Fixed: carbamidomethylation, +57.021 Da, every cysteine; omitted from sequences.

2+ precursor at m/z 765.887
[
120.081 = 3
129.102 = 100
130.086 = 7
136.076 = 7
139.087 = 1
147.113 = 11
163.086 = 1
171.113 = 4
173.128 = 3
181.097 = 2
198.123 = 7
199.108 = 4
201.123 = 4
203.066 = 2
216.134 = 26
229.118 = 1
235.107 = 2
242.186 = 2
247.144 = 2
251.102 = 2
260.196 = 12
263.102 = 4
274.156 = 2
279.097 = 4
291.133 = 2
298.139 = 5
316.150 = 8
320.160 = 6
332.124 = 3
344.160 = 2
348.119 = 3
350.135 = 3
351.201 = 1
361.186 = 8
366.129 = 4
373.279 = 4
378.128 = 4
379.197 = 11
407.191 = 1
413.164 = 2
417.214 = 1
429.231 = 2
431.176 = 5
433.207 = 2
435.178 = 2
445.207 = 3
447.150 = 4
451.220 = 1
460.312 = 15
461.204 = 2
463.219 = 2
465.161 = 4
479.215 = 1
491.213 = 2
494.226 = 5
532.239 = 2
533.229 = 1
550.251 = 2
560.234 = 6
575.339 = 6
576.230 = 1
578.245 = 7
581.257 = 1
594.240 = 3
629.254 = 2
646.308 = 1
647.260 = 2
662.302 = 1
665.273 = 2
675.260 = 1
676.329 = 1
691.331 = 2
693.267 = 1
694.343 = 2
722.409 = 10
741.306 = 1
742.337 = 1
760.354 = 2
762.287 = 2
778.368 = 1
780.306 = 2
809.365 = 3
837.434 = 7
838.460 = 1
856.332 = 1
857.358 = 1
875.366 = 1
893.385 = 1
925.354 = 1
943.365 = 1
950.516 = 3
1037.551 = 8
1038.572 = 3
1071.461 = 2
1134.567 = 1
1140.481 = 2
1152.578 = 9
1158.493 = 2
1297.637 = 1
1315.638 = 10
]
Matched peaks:
y1: 147.11
y2: 260.20
y3: 373.28
y4: 460.31
y5: 575.34
y6: 722.41
y7: 837.43
y8: 950.52
y9: 1037.55
y10: 1152.58
y11: 1315.64
b2: 216.13
b3: 379.20
b4: 494.23
b5: 581.26
b6: 694.34
b7: 809.37
b9: 1071.46
b10: 1158.49
y1-H2O: 129.10
y1-NH3: 130.09
y2-H2O: 242.19
y10-H2O: 1134.57
y11-H2O: 1297.64
b2-H2O: 198.12
b2-NH3: 199.11
b3-H2O: 361.19
b6-H2O: 676.33
b10-H2O: 1140.48
a3: 351.20
internal-SL-CO: 173.13
internal-SL: 201.12
internal-DS: 203.07
internal-LD: 229.12
internal-DF-CO: 235.11
internal-YD-CO: 251.10
internal-DF: 263.10
internal-YD: 279.10
internal-DSL-H2O: 298.14
internal-DSL: 316.15
internal-FDS-H2O: 332.12
internal-YDS-H2O: 348.12
internal-FDS: 350.14
internal-YDS: 366.13
internal-DFD: 378.13
internal-KYD: 407.19
internal-DSLL: 429.23
internal-DSLD: 431.18
internal-SLDF: 463.22
internal-DFDS: 465.16
internal-YDSL: 479.22
internal-LDFD: 491.21
imm(F): 120.08
imm(Y): 136.08
Ranked matches:
1. SKYDSLDFDSLLK (99%)
Share of listed intensity explained: 79%
Backbone bonds with an ion: 11 of 12
Precursor neutral mass: 1529.759 Da
Order taken from the database: S1-K2

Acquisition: The sample: run type: standard. Spectra were acquired by HCD fragmentation. Origin: chemical peptide synthesis.